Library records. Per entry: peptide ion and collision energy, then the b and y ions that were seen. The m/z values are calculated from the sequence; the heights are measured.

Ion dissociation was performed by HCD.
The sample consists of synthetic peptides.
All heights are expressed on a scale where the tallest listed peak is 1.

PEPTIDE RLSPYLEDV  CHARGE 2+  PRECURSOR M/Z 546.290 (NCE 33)
617.341	1.00 <b5>
730.425	0.66 <b6>
859.467	0.59 <b7>
974.494	0.57 <b8>
233.113	0.44 <y2>
118.086	0.32 <y1>
357.224	0.18 <b3>
454.277	0.04 <b4>
270.192	0.03 <b2>
227.642	0.02 <b4 2+>
362.156	0.02 <y3>
309.174	0.02 <b5 2+>
365.716	0.01 <b6 2+>
475.240	0.01 <y4>
735.356	0.01 <y6>

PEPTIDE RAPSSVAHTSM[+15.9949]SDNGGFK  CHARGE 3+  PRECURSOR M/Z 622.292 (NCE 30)
669.368	1.00 <b7>
403.717	0.64 <b8 2+>
454.241	0.50 <b9 2+>
958.393	0.36 <y9>
786.347	0.27 <b16 2+>
1059.441	0.26 <y10>
598.331	0.26 <b6>
598.754	0.25 <y11 2+>
522.267	0.22 <y5>
672.304	0.20 <b13 2+>
147.113	0.19 <y1>
499.262	0.17 <b5>
806.427	0.16 <b8>
724.326	0.15 <y7>
859.881	0.14 <b17 2+>
871.361	0.13 <y8>
294.181	0.06 <y2>
335.188	0.05 <b7 2+>
819.365	0.04 <y16 2+>
351.203	0.04 <y3>
614.791	0.04 <b12 2+>

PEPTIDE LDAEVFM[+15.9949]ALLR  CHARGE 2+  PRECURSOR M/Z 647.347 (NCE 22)
766.428	1.00 <y6>
865.496	0.49 <y7>
528.266	0.35 <b5>
429.198	0.35 <b4>
533.292	0.31 <y9 2+>
229.118	0.29 <b2>
300.155	0.26 <b3>
288.203	0.25 <y2>
619.360	0.23 <y5>
1065.576	0.21 <y9>
994.539	0.19 <y8>
175.119	0.17 <y1>
472.324	0.14 <y4>
1006.491	0.11 <b9>
1180.603	0.08 <y10>
401.287	0.08 <y3>
675.335	0.07 <b6>
1119.575	0.06 <b10>
822.370	0.06 <b7>
893.407	0.05 <b8>
433.252	0.04 <y7 2+>
590.805	0.03 <y10 2+>
497.773	0.02 <y8 2+>
383.718	0.01 <y6 2+>

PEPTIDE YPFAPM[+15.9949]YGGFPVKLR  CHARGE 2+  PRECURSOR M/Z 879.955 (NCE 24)
1280.682	1.00 <y11>
479.229	0.81 <b4>
640.845	0.81 <y11 2+>
798.424	0.50 <y14 2+>
676.363	0.47 <y12 2+>
749.897	0.32 <y13 2+>
408.192	0.22 <b3>
873.531	0.19 <y8>
612.419	0.16 <y5>
1351.719	0.14 <y12>
261.123	0.13 <b2>
1036.594	0.13 <y9>
175.119	0.12 <y1>
1147.492	0.09 <b10>
886.380	0.07 <b7>
1498.787	0.06 <y13>
723.317	0.05 <b6>
288.203	0.03 <y2>

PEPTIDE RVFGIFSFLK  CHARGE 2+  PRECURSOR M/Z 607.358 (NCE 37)
147.113	1.00 <y1>
807.451	1.00 <b7>
954.520	0.92 <b8>
573.351	0.60 <b5>
260.197	0.44 <y2>
720.419	0.39 <b6>
1067.604	0.26 <b9>
460.267	0.11 <b4>
494.297	0.09 <y4>
407.265	0.09 <y3>
404.229	0.09 <b7 2+>
360.713	0.04 <b6 2+>

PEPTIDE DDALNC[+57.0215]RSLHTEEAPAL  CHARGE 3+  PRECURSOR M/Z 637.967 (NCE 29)
806.855	1.00 <b14 2+>
771.336	0.52 <b13 2+>
132.102	0.41 <y1>
890.900	0.21 <b16 2+>
706.815	0.16 <b12 2+>
300.192	0.15 <y3>
855.381	0.12 <b15 2+>
642.294	0.11 <b11 2+>
591.770	0.10 <b10 2+>
1045.473	0.06 <b9>
1182.532	0.04 <b10>
692.338	0.04 <y12 2+>
302.098	0.04 <b3>
203.139	0.04 <y2>
749.359	0.03 <y13 2+>
371.229	0.03 <y4>
231.061	0.03 <b2>

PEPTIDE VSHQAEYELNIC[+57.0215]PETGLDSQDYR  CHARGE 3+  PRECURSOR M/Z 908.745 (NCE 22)
640.791	1.00 <y11 2+>
1280.575	0.97 <y11>
586.273	0.63 <b10 2+>
720.807	0.54 <y12 2+>
642.815	0.53 <b11 2+>
722.830	0.28 <b12 2+>
1171.538	0.27 <b10>
1284.622	0.27 <b11>
953.432	0.24 <y8>
1440.606	0.24 <y12>
1444.653	0.20 <b12>
783.327	0.17 <y6>
338.182	0.17 <y2>
944.411	0.16 <b8>
1054.480	0.15 <y9>
1057.495	0.14 <b9>
668.300	0.12 <y5>
652.305	0.11 <b6>
529.251	0.11 <b9 2+>
815.368	0.07 <b7>
777.349	0.06 <y13 2+>
896.411	0.06 <y7>
886.401	0.05 <b15 2+>
472.709	0.05 <b8 2+>
527.744	0.04 <y9 2+>
453.209	0.04 <y3>
834.370	0.04 <y14 2+>
523.262	0.04 <b5>
1183.523	0.04 <y10>
835.878	0.04 <b14 2+>
175.119	0.03 <y1>
581.268	0.03 <y4>
452.225	0.03 <b4>
971.454	0.03 <b17 2+>
914.912	0.03 <b16 2+>
955.433	0.03 <y16 2+>
1553.690	0.02 <y13>
890.912	0.02 <y15 2+>
324.167	0.01 <b3>
1028.968	0.01 <b18 2+>
1670.748	0.01 <b14>
771.356	0.01 <b13 2+>
1072.484	0.01 <b19 2+>
1137.005	0.01 <y19 2+>
1275.558	0.01 <b22 2+>
1667.733	0.01 <y14>
477.220	0.01 <y8 2+>